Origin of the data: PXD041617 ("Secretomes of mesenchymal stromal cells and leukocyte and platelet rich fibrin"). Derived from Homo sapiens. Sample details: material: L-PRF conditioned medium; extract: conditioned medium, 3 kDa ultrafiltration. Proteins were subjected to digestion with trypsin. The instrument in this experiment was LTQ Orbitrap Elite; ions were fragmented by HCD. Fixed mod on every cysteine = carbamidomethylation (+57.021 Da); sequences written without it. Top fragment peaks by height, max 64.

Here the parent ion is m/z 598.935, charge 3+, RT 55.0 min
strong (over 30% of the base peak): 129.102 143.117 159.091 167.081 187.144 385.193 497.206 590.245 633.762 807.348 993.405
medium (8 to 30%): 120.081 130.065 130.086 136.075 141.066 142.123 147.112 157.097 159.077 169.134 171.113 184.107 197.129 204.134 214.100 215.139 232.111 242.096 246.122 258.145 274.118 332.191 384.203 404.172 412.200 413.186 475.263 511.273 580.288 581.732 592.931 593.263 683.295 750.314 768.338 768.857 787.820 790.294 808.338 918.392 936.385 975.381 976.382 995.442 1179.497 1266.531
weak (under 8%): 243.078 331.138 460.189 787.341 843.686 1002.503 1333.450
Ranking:
  QMGIVSWGEGCDRDGK: confident
Mods: only the fixed ones
Share of listed intensity explained: 65%
Cleavages seen: 11 of 15
Neutral mass: 1793.783 Da
Residues the ladder does not order: Q1-M2, G3-I4, C11-D12, R13-D14
Ions assigned:
  993.405 y9
  159.091 W immonium
  129.102 y1-H2O
  807.348 y7
  143.117 int(GI-CO)
  633.762 y11++
  590.245 y10++
  497.206 y9++
  936.385 y8
  1266.531 y11
  683.295 y12++
  246.122 int(SW-CO)
  1179.497 y10
  204.134 y2
  412.200 b4-H2O
  147.112 y1
  413.186 b4-NH3
  274.118 int(SW)
  511.273 b5-H2O
  171.113 int(GI)
  976.382 y9-NH3
  130.086 y1-NH3
  593.263 p-NH3+++
  404.172 y7++
  475.263 y4
  975.381 y9-H2O
  750.314 y6
  232.111 a2
  592.931 p-H2O+++
  242.096 b2-H2O
  768.338 y14++
  581.732 y10-NH3++
  787.820 b14-NH3++
  243.078 b2-NH3
  331.138 int(SWG)
  787.341 b14-H2O++
  460.189 y8-NH3++